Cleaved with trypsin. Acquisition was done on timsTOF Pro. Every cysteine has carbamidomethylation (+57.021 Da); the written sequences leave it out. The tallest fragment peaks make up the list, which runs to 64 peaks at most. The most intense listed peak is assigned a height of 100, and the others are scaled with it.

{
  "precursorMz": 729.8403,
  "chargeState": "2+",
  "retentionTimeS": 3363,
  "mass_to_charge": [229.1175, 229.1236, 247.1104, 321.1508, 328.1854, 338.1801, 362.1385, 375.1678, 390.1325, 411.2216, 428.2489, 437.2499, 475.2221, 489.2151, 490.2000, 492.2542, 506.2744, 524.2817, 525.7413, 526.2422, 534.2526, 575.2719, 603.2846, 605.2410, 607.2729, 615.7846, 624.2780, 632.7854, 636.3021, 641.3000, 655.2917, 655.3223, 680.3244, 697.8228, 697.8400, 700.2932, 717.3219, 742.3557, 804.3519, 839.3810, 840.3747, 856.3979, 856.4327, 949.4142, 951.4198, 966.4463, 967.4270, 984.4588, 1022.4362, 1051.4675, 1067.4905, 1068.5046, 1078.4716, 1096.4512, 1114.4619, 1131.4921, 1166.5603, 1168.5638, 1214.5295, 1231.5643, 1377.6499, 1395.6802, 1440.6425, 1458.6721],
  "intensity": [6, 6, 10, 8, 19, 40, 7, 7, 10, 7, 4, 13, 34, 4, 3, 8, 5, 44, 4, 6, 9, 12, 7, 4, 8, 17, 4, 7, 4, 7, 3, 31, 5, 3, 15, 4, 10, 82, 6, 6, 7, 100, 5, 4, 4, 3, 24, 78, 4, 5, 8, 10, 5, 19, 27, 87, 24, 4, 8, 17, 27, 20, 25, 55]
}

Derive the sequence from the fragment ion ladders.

Precursor: m/z 729.8403; charge: 2+; neutral mass: 1457.666 Da.

y ladder (C-terminus first), start = water + proton (19.018):
y2 338.1801: +319.1623 = maybe R + Y; order not shown
y3 437.2499: +99.0698 = V
y4 524.2817: +87.0318 = S
y5 655.3223: +131.0406 = M
y6 742.3557: +87.0334 = S
y7 856.3979: +114.0422 = N
y8 984.4588: +128.0609 = Q
y9 1131.4921: +147.0333 = M(+15.99)
Interval from the last y ion to the full peptide (MH+): 327.18 = an unresolved gap

Reading from the N-terminal end, the b series starts at a proton (1.007):
b2 229.1175: +228.1102 = maybe D + L/I, or E + V, or M + P; order not shown
b3 328.1854: +99.0679 = V
b4 475.2221: +147.0367 = M(+15.99)
b5 603.2846: +128.0625 = Q
b6 717.3219: +114.0373 = N
b7 804.3519: +87.0300 = S
b9 1022.4362: +218.0843 = maybe A + M(+15.99), or M + S; order not shown
Between the last b ion and the whole peptide (MH+ - H2O): 418.23 = an unresolved gap

From these steps alone: <228.1102>VM[+15.9949]QNSMSV<319.1623>.

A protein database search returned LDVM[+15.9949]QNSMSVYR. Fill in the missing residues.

228.1102 Da is LD, whose residues add up to 228.111.
319.1623 Da is YR, whose residues add up to 319.164.
The peptide's calculated mass is 1457.664 Da.

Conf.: near certain
Explained peaks: b(2) (229.1175), int(VM[+15.9949]) (247.1104), y(2)-NH3 (321.1508), b(3) (328.1854), y(2) (338.1801), int(DVM[+15.9949]) (362.1385), int(VM[+15.9949]Q) (375.1678), b(4)-CH4SO (411.2216), y(3) (437.2499), b(4) (475.2221), int(VM[+15.9949]QN) (489.2151), int(DVM[+15.9949]Q) (490.2000), y(4)-H2O (506.2744), y(4) (524.2817), b(5) (603.2846), y(10)-NH3(2+) (607.2729), y(10)(2+) (615.7846), y(5) (655.3223), parent-CH4SO(2+) (697.8400), b(6)-NH3 (700.2932), b(6) (717.3219), y(6) (742.3557), b(7) (804.3519), y(7)-NH3 (839.3810), y(7) (856.3979), y(8)-H2O (966.4463), y(8)-NH3 (967.4270), y(8) (984.4588), b(9) (1022.4362), y(9)-CH4SO (1067.4905), y(9)-NH3 (1114.4619), y(9) (1131.4921), y(10)-CH4SO (1166.5603), parent (1458.6721)